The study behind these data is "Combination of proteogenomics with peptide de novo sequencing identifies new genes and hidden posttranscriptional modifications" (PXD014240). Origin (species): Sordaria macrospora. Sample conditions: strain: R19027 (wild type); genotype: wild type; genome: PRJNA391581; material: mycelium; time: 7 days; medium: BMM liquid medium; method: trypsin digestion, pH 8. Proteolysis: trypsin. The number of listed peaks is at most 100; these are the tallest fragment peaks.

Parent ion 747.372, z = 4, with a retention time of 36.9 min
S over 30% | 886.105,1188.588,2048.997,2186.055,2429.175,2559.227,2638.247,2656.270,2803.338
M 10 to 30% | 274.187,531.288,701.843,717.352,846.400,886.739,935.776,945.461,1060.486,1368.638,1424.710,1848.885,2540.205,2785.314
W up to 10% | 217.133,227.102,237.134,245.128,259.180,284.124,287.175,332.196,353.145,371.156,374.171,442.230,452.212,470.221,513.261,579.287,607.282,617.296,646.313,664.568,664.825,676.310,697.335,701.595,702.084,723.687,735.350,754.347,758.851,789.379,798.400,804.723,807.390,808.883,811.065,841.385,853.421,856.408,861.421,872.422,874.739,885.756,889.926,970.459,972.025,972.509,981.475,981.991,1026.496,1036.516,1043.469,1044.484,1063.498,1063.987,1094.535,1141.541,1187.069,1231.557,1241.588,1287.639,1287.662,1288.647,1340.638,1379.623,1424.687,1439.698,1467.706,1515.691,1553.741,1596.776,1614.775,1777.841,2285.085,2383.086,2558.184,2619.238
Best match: AIFPEGSVHSLASHEHVKDVEADQEVR
How sure: firm, 99%
Theoretical neutral mass: 2985.4581 Da; Cleavages seen: 19 of 26; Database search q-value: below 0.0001; Organism: Sordaria macrospora; Neutral mass: 2985.459 Da; Specificity: one end was not made by the enzyme; Order taken from the database: A1-F3, G6-V8, S13-H14, Q24-E25, V26-R27
Assigned peaks: 217.133: int(FP-CO), 227.102: int(PE), 237.134: int(VH), 245.128: int(FP), 274.187: y2, 284.124: int(PEG), 332.196: b3, 371.156: int(PEGS), 374.171: int(FPE), 470.221: int(PEGSV), 513.261: b10++, 531.288: y4, 607.282: int(PEGSVH), 646.313: y5, 664.568: y24++++, 664.825: y24++++ M+1, 717.352: y6, 846.400: y7, 853.421: y23+++, 885.756: y24+++, 945.461: y8, 981.475: y17++, 1043.469: y9-NH3, 1060.486: y9, 1188.588: y10, 1287.662: y11, 1424.710: y12, 1553.741: y13, 1777.841: y15, 1848.885: y16, 2048.997: y18, 2186.055: y19, 2429.175: y22, 2540.205: y23-H2O, 2558.184: y23, 2638.247: y24-NH3, 2785.314: y25-NH3